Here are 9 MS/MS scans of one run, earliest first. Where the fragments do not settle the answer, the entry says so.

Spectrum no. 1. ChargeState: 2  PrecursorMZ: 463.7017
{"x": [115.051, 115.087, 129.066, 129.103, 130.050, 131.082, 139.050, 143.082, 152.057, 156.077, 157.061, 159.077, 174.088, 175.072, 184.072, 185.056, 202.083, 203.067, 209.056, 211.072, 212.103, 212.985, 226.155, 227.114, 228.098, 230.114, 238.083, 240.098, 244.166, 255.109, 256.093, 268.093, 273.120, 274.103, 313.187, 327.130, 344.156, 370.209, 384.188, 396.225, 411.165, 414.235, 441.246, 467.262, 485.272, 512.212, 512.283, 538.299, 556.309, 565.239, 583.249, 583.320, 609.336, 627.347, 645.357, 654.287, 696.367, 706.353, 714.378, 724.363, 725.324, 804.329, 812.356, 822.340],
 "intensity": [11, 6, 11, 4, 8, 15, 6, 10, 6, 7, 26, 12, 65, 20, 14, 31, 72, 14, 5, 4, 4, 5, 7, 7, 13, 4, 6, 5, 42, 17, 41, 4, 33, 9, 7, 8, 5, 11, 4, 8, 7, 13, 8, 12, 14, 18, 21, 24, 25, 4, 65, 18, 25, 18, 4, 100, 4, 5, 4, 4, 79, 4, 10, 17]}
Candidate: NSAAATS[+79.9663]PK (prob. 99%)
Share of listed intensity explained: 69%; Cleavages seen: 7 of 8; Species: Homo sapiens
Peaks accounted for:
- y2, 244.166
- y3, 411.165
- y4, 512.212
- y5, 583.249
- y6, 654.287
- y7, 725.324
- y8, 812.356
- b2, 202.083
- b3, 273.120
- b4, 344.156
- y1-H2O, 129.103
- y2-H2O, 226.155
- y3-H3PO4, 313.187
- y4-H3PO4, 414.235
- y5-H3PO4, 485.272
- y5-H2O, 565.239
- y6-H3PO4, 556.309
- y7-H3PO4, 627.347
- y8-H3PO4, 714.378
- b2-H2O, 184.072
- b2-NH3, 185.056
- b3-H2O, 255.109
- b3-NH3, 256.093
- b4-NH3, 327.130
- a2, 174.088
- internal AA-CO, 115.087
- internal SA-CO, 131.082
- internal AA, 143.082
- internal SA, 159.077
- internal SAA-H2O, 212.103
- internal SAA, 230.114

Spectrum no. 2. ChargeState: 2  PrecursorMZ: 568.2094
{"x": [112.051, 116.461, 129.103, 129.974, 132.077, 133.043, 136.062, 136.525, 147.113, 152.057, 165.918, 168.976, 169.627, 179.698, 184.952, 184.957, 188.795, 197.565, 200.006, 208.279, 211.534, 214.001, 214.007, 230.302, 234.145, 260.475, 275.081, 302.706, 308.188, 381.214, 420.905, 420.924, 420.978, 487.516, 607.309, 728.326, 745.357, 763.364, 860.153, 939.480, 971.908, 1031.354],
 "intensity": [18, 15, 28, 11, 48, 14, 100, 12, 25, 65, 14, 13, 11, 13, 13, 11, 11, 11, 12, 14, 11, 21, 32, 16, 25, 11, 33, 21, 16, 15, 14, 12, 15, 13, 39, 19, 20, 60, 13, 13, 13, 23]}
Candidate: NC[+57.0215]SS[+79.9663]PEFSK (prob. 70%); alternatively NC[+57.0215]S[+79.9663]SPEFSK (prob. 30%)
Species: Homo sapiens
Peaks accounted for, assuming the first:
- y1, 147.113
- y2, 234.145
- y3, 381.214
- y5, 607.309
- b2, 275.081
- y1-H2O, 129.103
- y7-H3PO4, 763.364
- imm(C(cam)), 133.043

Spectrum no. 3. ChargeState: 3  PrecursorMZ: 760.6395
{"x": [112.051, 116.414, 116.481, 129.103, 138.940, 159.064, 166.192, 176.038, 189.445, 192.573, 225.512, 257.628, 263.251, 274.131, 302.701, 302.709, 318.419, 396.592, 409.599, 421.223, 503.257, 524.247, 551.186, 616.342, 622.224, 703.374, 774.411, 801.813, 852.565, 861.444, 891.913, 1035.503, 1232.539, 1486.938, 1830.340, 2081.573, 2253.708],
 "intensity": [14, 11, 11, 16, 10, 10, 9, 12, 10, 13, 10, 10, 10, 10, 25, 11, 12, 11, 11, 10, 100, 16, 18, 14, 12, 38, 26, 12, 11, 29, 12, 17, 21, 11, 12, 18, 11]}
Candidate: SQS[+79.9663]PAASDC[+57.0215]SSSSSSASLPSSGR (prob. 65%); alternatively S[+79.9663]QSPAASDC[+57.0215]SSSSSSASLPSSGR (prob. 25%)
Species: Homo sapiens
Peaks accounted for, assuming the first:
- y5, 503.257
- y6, 616.342
- y7, 703.374
- y8, 774.411
- y9, 861.444
- y11, 1035.503
- b5, 551.186
- b6, 622.224
- b6-H3PO4, 524.247

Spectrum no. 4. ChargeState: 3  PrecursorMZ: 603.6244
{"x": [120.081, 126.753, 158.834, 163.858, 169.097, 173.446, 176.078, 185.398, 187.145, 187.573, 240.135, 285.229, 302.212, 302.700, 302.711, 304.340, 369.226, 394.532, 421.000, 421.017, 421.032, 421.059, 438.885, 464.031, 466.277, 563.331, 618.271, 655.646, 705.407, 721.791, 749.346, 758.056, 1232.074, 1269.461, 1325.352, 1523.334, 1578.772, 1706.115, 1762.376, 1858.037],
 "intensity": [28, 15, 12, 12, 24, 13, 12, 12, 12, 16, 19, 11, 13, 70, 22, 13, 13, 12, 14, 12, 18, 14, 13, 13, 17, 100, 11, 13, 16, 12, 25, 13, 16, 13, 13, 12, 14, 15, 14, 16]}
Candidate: TS[+79.9663]PEQELPAAAAPPPPR (prob. 75%); alternatively T[+79.9663]SPEQELPAAAAPPPPR (prob. 15%)
Species: Homo sapiens
Peaks accounted for, assuming the first:
- y3, 369.226
- y4, 466.277
- y5, 563.331
- y7, 705.407

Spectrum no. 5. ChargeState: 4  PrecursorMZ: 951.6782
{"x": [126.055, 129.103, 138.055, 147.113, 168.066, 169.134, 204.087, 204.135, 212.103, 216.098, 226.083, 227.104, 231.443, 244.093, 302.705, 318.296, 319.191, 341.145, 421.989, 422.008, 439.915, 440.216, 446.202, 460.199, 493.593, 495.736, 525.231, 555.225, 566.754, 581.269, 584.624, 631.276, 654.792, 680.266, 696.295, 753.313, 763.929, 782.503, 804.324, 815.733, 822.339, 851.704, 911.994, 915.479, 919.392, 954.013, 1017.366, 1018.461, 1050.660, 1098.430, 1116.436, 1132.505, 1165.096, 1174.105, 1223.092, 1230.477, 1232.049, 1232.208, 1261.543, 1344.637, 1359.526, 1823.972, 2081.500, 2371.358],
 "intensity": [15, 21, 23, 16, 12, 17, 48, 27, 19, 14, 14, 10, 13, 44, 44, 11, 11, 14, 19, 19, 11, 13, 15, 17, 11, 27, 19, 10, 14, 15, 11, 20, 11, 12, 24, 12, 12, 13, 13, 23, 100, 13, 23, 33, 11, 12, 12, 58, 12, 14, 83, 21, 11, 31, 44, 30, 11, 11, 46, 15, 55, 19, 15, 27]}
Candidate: VTNHEDGS[+79.9663]PVNEPNETT[+79.9663]PLTEPEKLPLKEEDGK (prob. 70%); alternatively VTNHEDGS[+79.9663]PVNEPNET[+79.9663]TPLTEPEKLPLKEEDGK (prob. 20%)
Species: Homo sapiens
Peaks accounted for, assuming the first:
- y1, 147.113
- y2, 204.135
- y8, 915.479
- y16^2+, 911.994
- y21^2+, 1223.092
- y21^3+, 815.733
- y23^2+, 1344.637
- b5, 581.269
- b6, 696.295
- b7, 753.313
- b9, 1017.366
- b10, 1116.436
- b11, 1230.477
- b12, 1359.526
- b12^2+, 680.266
- y1-H2O, 129.103
- y21-H3PO4^2+, 1174.105
- b8-H3PO4, 822.339
- b9-H3PO4, 919.392
- b9-H3PO4^2+, 460.199
- b10-H3PO4, 1018.461
- b10-H2O, 1098.430
- b11-H3PO4, 1132.505
- b11-H3PO4^2+, 566.754
- b12-H3PO4, 1261.543
- b12-H3PO4^2+, 631.276
- internal PN, 212.103
- internal TN, 216.098
- internal NE-H2O, 226.083
- internal EP, 227.104
- internal NE, 244.093
- internal NEP, 341.145
- internal PVNE, 440.216

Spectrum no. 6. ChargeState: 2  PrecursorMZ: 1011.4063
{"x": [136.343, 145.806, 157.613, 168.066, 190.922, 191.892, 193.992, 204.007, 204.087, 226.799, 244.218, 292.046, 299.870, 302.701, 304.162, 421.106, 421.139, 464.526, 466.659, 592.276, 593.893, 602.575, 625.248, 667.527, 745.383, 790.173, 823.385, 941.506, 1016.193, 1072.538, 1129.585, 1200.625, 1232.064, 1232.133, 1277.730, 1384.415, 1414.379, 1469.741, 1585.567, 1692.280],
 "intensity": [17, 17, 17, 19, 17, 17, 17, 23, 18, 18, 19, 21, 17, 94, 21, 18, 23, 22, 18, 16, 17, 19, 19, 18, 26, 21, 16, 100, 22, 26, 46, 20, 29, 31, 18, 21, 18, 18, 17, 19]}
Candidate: S[+79.9663]PSDS[+79.9663]STASTPVAEQIER (prob. 30%); alternatively S[+79.9663]PSDSS[+79.9663]TASTPVAEQIER (prob. 25%); alternatively S[+79.9663]PS[+79.9663]DSSTASTPVAEQIER (prob. 20%); alternatively S[+79.9663]PSDSST[+79.9663]ASTPVAEQIER (prob. 5%)
Peaks accounted for, assuming the first:
- y2, 304.162
- y6, 745.383
- y8, 941.506
- y10, 1129.585
- y11, 1200.625

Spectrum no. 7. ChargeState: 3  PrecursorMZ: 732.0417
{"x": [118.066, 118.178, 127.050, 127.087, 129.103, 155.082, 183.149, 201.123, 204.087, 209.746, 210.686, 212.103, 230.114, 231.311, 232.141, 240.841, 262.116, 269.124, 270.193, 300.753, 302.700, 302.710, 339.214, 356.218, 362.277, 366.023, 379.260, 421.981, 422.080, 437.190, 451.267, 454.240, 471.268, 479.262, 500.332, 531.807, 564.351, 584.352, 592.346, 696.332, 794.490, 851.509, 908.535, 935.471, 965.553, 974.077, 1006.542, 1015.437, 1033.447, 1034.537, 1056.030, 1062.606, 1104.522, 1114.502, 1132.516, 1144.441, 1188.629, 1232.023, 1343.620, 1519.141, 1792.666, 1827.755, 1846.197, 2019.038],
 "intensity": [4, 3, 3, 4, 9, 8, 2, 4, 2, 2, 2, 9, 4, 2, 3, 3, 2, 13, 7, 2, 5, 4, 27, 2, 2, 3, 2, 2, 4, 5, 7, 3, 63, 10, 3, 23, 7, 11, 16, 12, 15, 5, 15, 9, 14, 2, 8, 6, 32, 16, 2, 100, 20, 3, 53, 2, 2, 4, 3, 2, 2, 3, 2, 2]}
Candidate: RLS[+79.9663]PPGGSGSGVPGGGPLLPAAGR (prob. 90%)
Share of listed intensity explained: 76%; Cleavages seen: 11 of 23; Species: Homo sapiens
Peaks accounted for:
- y2, 232.141
- y5, 471.268
- y6, 584.352
- y8, 794.490
- y9, 851.509
- y10, 908.535
- y11, 965.553
- y12, 1062.606
- y12^2+, 531.807
- b2, 270.193
- b3, 437.190
- b11, 1033.447
- b12, 1132.516
- b15, 1343.620
- y5-NH3, 454.240
- b2-NH3^2+, 127.087
- b3-H3PO4, 339.214
- b11-H3PO4, 935.471
- b11-H2O, 1015.437
- b12-H3PO4, 1034.537
- b12-H2O, 1114.502
- a12, 1104.522
- internal PG, 155.082
- internal PGG, 212.103
- internal PGGG, 269.124
- internal PGGGPL, 479.262

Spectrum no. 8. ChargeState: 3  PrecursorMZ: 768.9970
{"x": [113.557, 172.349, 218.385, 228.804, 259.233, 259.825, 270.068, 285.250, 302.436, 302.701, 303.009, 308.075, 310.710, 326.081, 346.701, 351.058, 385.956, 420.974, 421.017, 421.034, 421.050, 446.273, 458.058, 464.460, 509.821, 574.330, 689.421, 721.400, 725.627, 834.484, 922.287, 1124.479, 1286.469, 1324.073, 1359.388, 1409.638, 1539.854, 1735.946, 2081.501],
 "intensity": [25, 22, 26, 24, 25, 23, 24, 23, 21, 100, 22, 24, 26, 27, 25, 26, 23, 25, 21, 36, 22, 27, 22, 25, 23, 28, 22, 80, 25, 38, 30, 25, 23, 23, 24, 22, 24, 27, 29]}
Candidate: SGSAHEYSSS[+79.9663]PDDAIFQSLAR (prob. 30%); alternatively S[+79.9663]GSAHEYSSSPDDAIFQSLAR (prob. 10%); alternatively SGSAHEYSS[+79.9663]SPDDAIFQSLAR (prob. 5%); alternatively SGSAHEYS[+79.9663]SSPDDAIFQSLAR (prob. 5%)
Peaks accounted for, assuming the first:
- y4, 446.273
- y5, 574.330
- y6, 721.400
- y7, 834.484

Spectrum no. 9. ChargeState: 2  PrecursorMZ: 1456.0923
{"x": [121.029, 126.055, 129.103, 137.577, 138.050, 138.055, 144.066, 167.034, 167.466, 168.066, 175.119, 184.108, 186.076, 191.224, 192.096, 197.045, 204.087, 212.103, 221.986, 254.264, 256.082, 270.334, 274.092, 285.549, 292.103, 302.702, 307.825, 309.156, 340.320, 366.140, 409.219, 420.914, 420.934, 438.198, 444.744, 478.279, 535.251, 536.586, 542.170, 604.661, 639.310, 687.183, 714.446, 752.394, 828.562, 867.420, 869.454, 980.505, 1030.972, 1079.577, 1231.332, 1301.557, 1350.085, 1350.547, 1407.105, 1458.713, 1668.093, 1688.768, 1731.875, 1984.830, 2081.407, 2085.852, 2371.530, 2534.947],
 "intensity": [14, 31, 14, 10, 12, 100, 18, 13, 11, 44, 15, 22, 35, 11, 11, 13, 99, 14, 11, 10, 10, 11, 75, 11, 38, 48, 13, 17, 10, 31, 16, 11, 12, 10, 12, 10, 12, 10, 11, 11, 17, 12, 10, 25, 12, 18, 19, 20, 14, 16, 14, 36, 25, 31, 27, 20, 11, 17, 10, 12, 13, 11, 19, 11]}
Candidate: NPPPQDYES[+79.9663]DDDSYEVLDLTEYAR (prob. 95%)
Share of listed intensity explained: 28%; Cleavages seen: 11 of 23; Species: Homo sapiens
Peaks accounted for:
- y1, 175.119
- y3, 409.219
- y5, 639.310
- y6, 752.394
- y7, 867.420
- y8, 980.505
- y9, 1079.577
- y12, 1458.713
- y14, 1688.768
- y22^2+, 1350.547
- b2, 212.103
- b3, 309.156
- y22-H3PO4^2+, 1301.557
- y23-H3PO4^2+, 1350.085
- a2, 184.108
- precursor-H3PO4^2+, 1407.105
- internal PPQD, 438.198
- internal PPPQD, 535.251

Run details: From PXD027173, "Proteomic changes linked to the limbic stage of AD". Taxon: Homo sapiens. Postmortem brain regions affected in the limbic stage of Alzheimer's disease (Braak III-IV) were compared with control brains by global proteomics, acetylation stoichiometry and phosphoproteomics. The regions are total hippocampus, CA1, entorhinal cortex and perirhinal cortex. Only 7 runs are deposited here, all from Alzheimer's disease tissue, mostly phosphoproteome runs. The proteins had been digested by trypsin. The mass spectrometer used was Q Exactive HF, with HCD as the fragmentation method.